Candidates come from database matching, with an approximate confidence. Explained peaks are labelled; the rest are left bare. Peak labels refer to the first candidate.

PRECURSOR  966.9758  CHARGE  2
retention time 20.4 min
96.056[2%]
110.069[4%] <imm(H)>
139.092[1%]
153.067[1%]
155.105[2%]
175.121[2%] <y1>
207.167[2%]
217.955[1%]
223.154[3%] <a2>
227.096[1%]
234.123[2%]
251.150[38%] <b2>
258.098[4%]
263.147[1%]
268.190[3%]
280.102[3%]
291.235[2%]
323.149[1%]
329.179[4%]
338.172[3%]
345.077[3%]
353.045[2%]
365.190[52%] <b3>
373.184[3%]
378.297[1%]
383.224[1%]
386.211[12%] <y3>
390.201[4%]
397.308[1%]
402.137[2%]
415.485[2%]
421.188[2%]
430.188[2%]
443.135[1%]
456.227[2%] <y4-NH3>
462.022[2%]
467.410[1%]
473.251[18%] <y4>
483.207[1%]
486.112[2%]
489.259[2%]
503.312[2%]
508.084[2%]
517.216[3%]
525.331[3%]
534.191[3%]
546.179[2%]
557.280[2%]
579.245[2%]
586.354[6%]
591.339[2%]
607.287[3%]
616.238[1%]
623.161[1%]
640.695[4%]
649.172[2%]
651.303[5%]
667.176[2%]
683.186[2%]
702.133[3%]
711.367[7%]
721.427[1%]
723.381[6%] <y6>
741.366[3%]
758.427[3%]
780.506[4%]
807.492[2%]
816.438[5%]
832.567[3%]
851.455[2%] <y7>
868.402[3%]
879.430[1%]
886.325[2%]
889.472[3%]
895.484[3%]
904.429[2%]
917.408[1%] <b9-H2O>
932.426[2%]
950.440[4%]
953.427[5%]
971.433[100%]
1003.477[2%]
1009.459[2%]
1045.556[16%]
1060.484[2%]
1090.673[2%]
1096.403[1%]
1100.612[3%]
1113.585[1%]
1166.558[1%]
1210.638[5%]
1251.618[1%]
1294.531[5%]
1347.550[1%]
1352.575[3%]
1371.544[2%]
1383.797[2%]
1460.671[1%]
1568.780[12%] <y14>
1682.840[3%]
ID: LHNPSSGQNFQHLSPNR [tentative, 45%]

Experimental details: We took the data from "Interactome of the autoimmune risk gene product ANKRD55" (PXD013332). Derived from Homo sapiens. The study maps protein interaction partners of ANKRD55, the product of an autoimmune risk gene. FLAG-tagged ANKRD55 isoform 001 was overexpressed in HEK293 cells and immunoprecipitated from total protein extracts and sucrose-gradient-purified nuclear extracts. The immunoprecipitates were compared with mock immunoprecipitates from untransfected cells in three independent experiments, using spectral counting. Protease for the digest: trypsin. Fragmented by CID.